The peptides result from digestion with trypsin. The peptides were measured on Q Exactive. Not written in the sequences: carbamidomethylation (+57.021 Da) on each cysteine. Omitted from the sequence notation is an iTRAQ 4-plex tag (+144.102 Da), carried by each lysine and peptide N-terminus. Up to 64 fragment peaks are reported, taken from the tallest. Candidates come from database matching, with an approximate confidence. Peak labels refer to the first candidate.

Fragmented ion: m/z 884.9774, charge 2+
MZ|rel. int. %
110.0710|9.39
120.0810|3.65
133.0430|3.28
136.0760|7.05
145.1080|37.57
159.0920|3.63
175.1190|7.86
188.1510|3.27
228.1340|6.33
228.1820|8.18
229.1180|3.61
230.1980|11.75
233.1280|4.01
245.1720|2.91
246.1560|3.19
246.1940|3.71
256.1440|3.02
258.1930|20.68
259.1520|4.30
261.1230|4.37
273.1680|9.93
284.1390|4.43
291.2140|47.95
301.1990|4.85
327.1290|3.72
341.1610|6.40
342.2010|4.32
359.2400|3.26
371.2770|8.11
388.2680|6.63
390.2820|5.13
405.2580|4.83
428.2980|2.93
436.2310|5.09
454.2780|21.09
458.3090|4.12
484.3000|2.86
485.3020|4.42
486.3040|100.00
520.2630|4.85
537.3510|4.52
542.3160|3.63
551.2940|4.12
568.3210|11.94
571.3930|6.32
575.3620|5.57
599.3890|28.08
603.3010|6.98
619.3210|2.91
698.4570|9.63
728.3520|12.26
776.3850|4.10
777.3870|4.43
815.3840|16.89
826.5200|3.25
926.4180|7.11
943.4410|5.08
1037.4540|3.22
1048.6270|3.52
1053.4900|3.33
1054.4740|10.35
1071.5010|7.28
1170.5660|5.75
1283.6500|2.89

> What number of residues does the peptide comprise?
12 amino acid residues.

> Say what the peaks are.
291.21: y1 +K, 454.28: y2 +Y, 568.32: y3 +N, 728.35: y4 +C, 815.38: y5 +S, 943.44: y6 +Q, 1071.50: y7 +Q, 1170.57: y8 +V, 1283.65: y9 +L, 258.19: b1 +L, 371.28: b2 +L, 486.30: b3 +D, 599.39: b4 +L, 698.46: b5 +V, 826.52: b6 +Q, 551.29: y3-NH3, 926.42: y6-NH3, 1053.49: y7-H2O, 1054.47: y7-NH3, 230.20: a1, 458.31: a3, 571.39: a4, 228.13: int. VQ, 229.12: int. LD, 342.20: int. LDL, 133.04: imm(C(cam)), 136.08: imm(Y), 145.11: cleaved tag

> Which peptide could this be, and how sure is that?
1. LLDLVQQSCNYK, 99%

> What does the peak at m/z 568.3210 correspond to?
m/z 568.3210 corresponds to y3, i.e. the last 3 residues (NYK), charge 1+.